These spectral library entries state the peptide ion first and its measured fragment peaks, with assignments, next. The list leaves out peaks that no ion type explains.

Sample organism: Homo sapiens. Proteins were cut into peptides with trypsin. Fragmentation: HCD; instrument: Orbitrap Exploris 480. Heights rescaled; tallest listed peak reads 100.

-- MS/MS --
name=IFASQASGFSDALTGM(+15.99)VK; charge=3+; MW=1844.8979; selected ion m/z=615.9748
120.081,"100" Imm-F
129.102,"23" y1-H2O
130.086,"15" y1-NH3
147.113,"17" y1
216.098,"7" internal ASG
233.165,"21" a2
261.160,"14" b2
332.197,"11" b3
332.689,"10" y6²⁺
386.241,"7" y4-CH4SO
450.238,"19" y4
487.287,"13" y5-CH4SO
551.286,"58" y5
600.372,"16" y6-CH4SO
601.302,"7" b6-NH3
618.324,"11" b6
664.371,"41" y6
671.410,"8" y7-CH4SO
735.407,"10" y7
744.369,"7" b8-H2O
762.378,"9" b8
832.423,"7" y8-H2O
850.434,"9" y8
937.465,"24" y9
1111.509,"9" b11
How sure: secure

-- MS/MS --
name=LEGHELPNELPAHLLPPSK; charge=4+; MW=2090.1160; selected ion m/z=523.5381
129.102,"12" y1-H2O
130.086,"9" y1-NH3
147.113,"21" y1
215.139,"100" a2
243.134,"89" b2
306.156,"10" internal PAH
324.131,"7" internal EGH
396.243,"15" y7²⁺
419.241,"8" internal LPAH
421.279,"8" internal LLPP
428.251,"50" y4
471.602,"24" y13³⁺
480.288,"32" y9²⁺
510.243,"10" b9²⁺
532.324,"13" internal PAHLL
536.829,"10" y10²⁺
541.334,"8" y5
566.258,"21" b5
617.003,"10" y17³⁺
654.420,"13" y6
679.342,"26" b6
706.899,"12" y13²⁺
959.565,"16" y9
1019.479,"11" b9
How sure: secure

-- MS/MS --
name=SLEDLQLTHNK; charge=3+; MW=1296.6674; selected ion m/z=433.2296
129.102,"4" y1-H2O
130.086,"3" y1-NH3
147.113,"5" y1
173.129,"100" a2
201.123,"18" b2
215.139,"3" internal LT
217.082,"2" internal ED-CO
227.066,"3" internal ED-H2O
229.118,"2" internal DL
239.114,"3" internal TH
242.150,"4" internal LQ
243.134,"3" internal LE
245.077,"10" internal ED
261.156,"12" y2
312.156,"3" b3-H2O
340.150,"6" internal LED-H2O
357.177,"4" internal DLQ
358.161,"4" internal LED
361.701,"3" y6-H2O²⁺
362.193,"3" y6-NH3²⁺
398.215,"9" y3
427.248,"7" y7²⁺
445.193,"2" b4
482.237,"2" y4-NH3
484.762,"8" y8²⁺
486.219,"2" internal EDLQ
499.263,"15" y4
540.278,"14" y9-H2O²⁺
549.283,"19" y9²⁺
594.336,"2" y5-H2O
612.347,"18" y5
722.394,"2" y6-H2O
723.377,"5" y6-NH3
740.406,"8" y6
853.491,"4" y7
968.515,"3" y8
How sure: secure